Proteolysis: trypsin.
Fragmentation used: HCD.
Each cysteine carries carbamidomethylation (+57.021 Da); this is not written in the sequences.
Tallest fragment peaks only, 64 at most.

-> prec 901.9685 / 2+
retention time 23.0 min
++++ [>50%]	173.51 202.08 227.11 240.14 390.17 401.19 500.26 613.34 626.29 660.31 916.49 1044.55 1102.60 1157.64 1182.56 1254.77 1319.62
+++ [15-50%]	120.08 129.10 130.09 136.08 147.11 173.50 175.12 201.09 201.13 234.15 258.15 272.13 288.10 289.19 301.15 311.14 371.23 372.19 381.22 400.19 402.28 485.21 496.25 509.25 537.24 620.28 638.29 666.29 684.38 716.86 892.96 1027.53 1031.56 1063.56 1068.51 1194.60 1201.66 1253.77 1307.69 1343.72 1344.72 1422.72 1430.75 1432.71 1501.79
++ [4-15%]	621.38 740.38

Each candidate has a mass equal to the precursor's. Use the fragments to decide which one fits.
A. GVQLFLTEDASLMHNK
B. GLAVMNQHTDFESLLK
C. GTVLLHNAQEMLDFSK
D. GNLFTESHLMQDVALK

Candidate C: GTVLLHNAQEMLDFSK.

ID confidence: almost certain, 99%
Assigned peaks:
- 1319.62: y11
- 660.31: y11++
- 240.14: b3-H2O
- 1182.56: y10
- 129.10: y1-H2O
- 120.08: F immonium
- 381.22: y3
- 371.23: b4
- 258.15: b3
- 234.15: y2
- 496.25: y4
- 1068.51: y9
- 892.96: precursor-H2O++
- 147.11: y1
- 1422.72: b13
- 1063.56: b10
- 1432.71: y12
- 1307.69: b12
- 716.86: y12++
- 130.09: y1-NH3
- 1194.60: b11
- 740.38: y6
- 621.38: b6